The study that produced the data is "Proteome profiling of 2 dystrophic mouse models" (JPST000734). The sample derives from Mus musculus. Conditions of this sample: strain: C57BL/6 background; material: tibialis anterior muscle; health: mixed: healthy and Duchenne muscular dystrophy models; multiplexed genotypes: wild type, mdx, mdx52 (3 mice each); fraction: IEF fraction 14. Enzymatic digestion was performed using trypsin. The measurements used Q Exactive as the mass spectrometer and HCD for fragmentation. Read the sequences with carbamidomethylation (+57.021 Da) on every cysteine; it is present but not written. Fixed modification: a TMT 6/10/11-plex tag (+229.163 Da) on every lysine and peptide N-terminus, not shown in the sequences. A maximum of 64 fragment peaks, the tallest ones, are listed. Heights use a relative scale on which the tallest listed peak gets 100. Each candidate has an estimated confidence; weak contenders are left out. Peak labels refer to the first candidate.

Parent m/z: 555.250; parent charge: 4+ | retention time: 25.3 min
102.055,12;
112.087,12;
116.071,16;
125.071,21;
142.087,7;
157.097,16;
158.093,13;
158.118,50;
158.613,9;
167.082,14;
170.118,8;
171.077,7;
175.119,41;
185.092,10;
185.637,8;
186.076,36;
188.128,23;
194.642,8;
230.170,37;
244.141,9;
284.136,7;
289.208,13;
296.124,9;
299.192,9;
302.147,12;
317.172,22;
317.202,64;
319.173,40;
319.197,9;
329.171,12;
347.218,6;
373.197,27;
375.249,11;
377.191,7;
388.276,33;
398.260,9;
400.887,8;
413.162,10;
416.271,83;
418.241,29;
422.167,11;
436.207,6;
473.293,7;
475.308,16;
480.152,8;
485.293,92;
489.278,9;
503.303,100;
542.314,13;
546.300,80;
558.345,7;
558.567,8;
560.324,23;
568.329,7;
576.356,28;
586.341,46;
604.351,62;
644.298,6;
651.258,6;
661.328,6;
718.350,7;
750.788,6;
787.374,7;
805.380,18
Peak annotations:
503.303  b3
485.293  b3-18
416.271  b2
546.300  y6
317.202  b1
604.351  b4
586.341  b4-18
175.119  y1
319.173  y3
230.170  whole tag
388.276  a2
418.241  y4
576.356  a4
805.380  y9
157.097  internal VG
475.308  a3
167.082  internal PS-18
158.093  y1-17
289.208  a1
102.055  E immonium
112.087  R-17 immonium
302.147  y3-17
185.092  internal PS
398.260  b2-18
244.141  y2-18
489.278  y5
787.374  y9-18
718.350  y8
661.328  y7
644.298  y7-17
651.258  y14^2
Sequence: SVSTPSEAGSQDSGDGAVGSR with a calcium ion in place of two protons (+37.947 Da); the site is not settled - 0.90
Protein match: Cytoplasmic dynein 1 intermediate chain 2 (Dync1i2, O88487)
Residues: 86-106
Taxon: Mus musculus
Precursor neutral mass: 2216.971 Da